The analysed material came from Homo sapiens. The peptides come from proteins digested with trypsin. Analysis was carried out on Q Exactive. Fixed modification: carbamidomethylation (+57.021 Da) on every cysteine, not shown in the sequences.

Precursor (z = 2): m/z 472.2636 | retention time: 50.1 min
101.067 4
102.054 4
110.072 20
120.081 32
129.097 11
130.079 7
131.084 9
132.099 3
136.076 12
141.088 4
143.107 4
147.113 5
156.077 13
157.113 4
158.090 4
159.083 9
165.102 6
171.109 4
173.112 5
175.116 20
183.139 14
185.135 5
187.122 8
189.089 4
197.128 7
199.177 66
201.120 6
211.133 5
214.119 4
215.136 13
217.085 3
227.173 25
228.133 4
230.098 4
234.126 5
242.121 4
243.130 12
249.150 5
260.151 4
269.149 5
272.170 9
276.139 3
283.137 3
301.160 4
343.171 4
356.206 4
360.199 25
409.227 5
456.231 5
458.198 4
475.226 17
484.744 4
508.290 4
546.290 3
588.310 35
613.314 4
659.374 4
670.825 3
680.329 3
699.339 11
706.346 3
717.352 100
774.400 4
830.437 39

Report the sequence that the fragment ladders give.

The precursor ion (m/z 472.2636, charge 2+) has a neutral mass of 942.513 Da.

Reading from the C-terminal end, the y series starts at water plus a proton (19.018):
y ion 360.199: +341.181 = a gap, left open
y ion 475.226: +115.027 = D
y ion 588.310: +113.084 = L/I
y ion 717.352: +129.042 = E
y ion 830.437: +113.085 = L/I
From the last y ion to the whole peptide (MH+): 113.08 = L/I

Putting the steps together: LLELD[gap 341.181]. This is not a full sequence. Mass does not tell L from I, so L stands for either.

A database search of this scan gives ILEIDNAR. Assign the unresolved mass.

NAR accounts for the 341.181 gap (calc. 341.181).
Calculated mass 942.513 Da; observed 942.513 Da.

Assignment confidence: 0.99
Ions assigned: 102.05 [E immonium], 158.09 [y1-NH3], 227.17 [b2], 343.17 [y3-NH3], 360.20 [y3], 458.20 [y4-NH3], 475.23 [y4], 588.31 [y5], 699.34 [y6-H2O], 717.35 [y6], 830.44 [y7]